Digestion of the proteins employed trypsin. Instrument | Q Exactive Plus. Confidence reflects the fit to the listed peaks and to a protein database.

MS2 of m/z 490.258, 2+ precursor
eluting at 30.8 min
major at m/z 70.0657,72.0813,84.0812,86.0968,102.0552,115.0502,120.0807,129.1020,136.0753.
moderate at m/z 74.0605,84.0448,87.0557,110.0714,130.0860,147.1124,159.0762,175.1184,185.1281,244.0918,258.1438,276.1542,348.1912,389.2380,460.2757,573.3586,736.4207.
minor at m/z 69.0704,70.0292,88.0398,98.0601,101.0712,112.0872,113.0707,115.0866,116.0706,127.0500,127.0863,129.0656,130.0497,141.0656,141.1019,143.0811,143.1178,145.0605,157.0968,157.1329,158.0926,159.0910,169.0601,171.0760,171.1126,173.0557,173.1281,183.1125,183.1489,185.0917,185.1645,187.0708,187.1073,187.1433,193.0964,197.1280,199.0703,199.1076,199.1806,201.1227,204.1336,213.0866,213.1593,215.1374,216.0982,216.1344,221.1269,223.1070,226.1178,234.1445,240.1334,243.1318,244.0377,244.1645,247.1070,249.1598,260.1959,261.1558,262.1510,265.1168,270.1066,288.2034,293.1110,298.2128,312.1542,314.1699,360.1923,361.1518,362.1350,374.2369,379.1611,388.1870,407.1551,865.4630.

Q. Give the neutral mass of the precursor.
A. (m/z − 1.00728) × 2 = 978.501 Da.

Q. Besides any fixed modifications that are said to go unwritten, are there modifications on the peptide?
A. No modification to report.

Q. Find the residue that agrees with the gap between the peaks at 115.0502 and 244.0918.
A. The gap is 129.0416, which matches glutamate (E), residue mass 129.0426.

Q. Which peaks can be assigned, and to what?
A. 147.1124 [y1] | 276.1542 [y2] | 389.2380 [y3] | 460.2757 [y4] | 573.3586 [y5] | 736.4207 [y6] | 865.4630 [y7] | 115.0502 [b2] | 244.0918 [b3] | 407.1551 [b4] | 129.1020 [y1-H2O] | 130.0860 [y1-NH3] | 258.1438 [y2-H2O] | 87.0557 [a2] | 216.0982 [a3] | 379.1611 [a4] | 298.2128 [internal IAL] | 314.1699 [internal ALE] | 348.1912 [internal YIA] | 84.0448 [imm. E-H2O] | 84.0812 [imm. K-NH3] | 86.0968 [imm. L/I] | 102.0552 [imm. E] | 136.0753 [imm. Y]

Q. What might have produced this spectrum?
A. GGEYIALEK [0.99]

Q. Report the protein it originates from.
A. Long-chain acyl-CoA synthetase 1 (U5TUL9), residues 583 to 591; the same sequence is also encoded elsewhere (other genes: 1).

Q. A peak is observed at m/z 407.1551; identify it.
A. m/z 407.1551 is identified as b4, representing the first 4 residues (GGEY), charge 1+.

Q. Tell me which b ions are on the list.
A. b2, b3 and b4.

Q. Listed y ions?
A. y1, y2, y3, y4, y5, y6 and y7.